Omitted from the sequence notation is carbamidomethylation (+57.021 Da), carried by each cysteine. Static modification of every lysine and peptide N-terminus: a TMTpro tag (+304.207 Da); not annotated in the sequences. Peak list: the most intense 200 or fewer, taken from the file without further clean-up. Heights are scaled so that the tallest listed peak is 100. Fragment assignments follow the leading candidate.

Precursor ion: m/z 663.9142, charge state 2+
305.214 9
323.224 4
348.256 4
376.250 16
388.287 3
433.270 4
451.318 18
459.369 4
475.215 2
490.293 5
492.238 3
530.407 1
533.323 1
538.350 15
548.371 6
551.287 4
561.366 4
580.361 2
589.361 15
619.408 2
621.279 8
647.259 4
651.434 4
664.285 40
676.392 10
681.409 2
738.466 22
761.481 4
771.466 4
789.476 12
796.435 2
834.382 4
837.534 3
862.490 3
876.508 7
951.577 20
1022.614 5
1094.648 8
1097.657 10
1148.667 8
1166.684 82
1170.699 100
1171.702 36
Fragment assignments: {"305.21": "whole tag", "348.26": "a1", "376.25": "b1", "433.27": "b2", "451.32": "y1", "490.29": "b3", "538.35": "y2", "561.37": "a4", "589.36": "b4", "651.43": "y3", "676.39": "b5", "738.47": "y4", "761.48": "a6", "771.47": "b6-H2O", "789.48": "b6", "837.53": "y5", "876.51": "b7", "951.58": "y7"}
Candidate sequences:
#1 AGGVSLSK (99%)
Mods: only the fixed ones | Formula: C46[13C]14H105N11[15N]4O17 | Cleavages seen: 7 of 7 | Species: Homo sapiens | Measured neutral mass: 1325.814 Da

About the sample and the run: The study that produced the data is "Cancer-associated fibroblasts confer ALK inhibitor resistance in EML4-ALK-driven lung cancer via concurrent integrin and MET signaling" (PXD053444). Derived from Homo sapiens. Sample details: run type: fraction series; extract: whole proteome (no phospho-enrichment); tmt channels: vehicle (DMSO) or ALK inhibitor (AL1), monoculture or coculture with fibroblasts, 4 replicates each; fraction: 19. Peptides were generated by digestion with trypsin. Spectra from Q Exactive.